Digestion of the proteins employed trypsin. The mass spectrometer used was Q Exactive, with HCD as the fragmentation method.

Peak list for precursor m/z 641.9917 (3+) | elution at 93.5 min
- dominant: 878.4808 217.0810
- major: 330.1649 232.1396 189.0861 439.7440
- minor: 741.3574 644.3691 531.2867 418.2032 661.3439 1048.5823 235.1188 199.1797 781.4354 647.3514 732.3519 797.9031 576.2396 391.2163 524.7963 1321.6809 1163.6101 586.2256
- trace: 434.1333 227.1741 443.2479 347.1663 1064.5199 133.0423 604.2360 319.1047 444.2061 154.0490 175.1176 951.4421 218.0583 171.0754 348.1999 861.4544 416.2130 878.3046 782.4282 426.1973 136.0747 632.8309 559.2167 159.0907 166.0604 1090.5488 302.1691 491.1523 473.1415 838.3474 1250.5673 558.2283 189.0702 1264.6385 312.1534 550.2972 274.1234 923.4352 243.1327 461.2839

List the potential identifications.
- SELLC(+57.02)GTDGLPHLIADGR [99%]

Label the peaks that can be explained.
878.4808 = y8; 217.0810 = b2; 330.1649 = b3; 232.1396 = y2; 189.0861 = a2; 439.7440 = y8++; 741.3574 = y14++; 644.3691 = y6; 531.2867 = y5; 418.2032 = y4; 661.3439 = y13++; 1048.5823 = y10; 235.1188 = int(PH); 199.1797 = int(LL-CO); 781.4354 = y7; 647.3514 = int(PHLIAD); 732.3519 = y14-H2O++; 797.9031 = y15++; 391.2163 = y7++; 524.7963 = y10++; 1321.6809 = y13; 1163.6101 = y11; 434.1333 = int(C(+57.02)GTD); 227.1741 = int(LL); 443.2479 = b4; 347.1663 = y3; 133.0423 = immonium C(cam); 319.1047 = int(C(+57.02)GT); 175.1176 = y1; 218.0583 = int(C(+57.02)G); 348.1999 = int(LPH); 861.4544 = y8-NH3; 632.8309 = y12++; 302.1691 = a3; 312.1534 = b3-H2O; 274.1234 = int(LC(+57.02)); 243.1327 = int(EL); 461.2839 = int(LPHL)